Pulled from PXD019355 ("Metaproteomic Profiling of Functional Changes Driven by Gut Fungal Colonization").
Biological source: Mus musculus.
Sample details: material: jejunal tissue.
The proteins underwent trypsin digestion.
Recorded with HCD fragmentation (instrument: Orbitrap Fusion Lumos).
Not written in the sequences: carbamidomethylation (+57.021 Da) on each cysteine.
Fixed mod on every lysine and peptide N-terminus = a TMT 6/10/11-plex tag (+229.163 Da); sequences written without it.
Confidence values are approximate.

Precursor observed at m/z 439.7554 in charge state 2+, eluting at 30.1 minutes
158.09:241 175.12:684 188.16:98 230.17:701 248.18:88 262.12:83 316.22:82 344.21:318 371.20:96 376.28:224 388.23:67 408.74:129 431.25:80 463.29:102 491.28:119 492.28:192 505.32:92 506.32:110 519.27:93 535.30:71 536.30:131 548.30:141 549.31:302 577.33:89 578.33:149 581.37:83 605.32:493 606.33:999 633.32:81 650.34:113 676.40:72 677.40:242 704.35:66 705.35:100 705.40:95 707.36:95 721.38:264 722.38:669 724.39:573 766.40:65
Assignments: 175.12 -> y1+ +R | 388.23 -> y4+ +GGV | 535.30 -> y5+ +F | 344.21 -> b2+ +GG | 491.28 -> b3+ +F | 548.30 -> b4+ +G | 605.32 -> b5+ +G | 158.09 -> y1-NH3+ | 371.20 -> y4-NH3+ | 316.22 -> a2+ | 463.29 -> a3+ | 577.33 -> a5+ | 262.12 -> int(GFG) | 230.17 -> tag ion
Best hit: GGFGGVR
Match confidence: 98%
Lower-ranked matches: nothing close
Modified residues: only the fixed ones
Elemental formula: C36[13C]4H64N11[15N]O10
Calculated monoisotopic mass: 877.4973 Da
Error: -1.2 ppm
Matched intensity: 39%
Backbone bonds with an ion: 5 of 6
Protein's organism: Mus musculus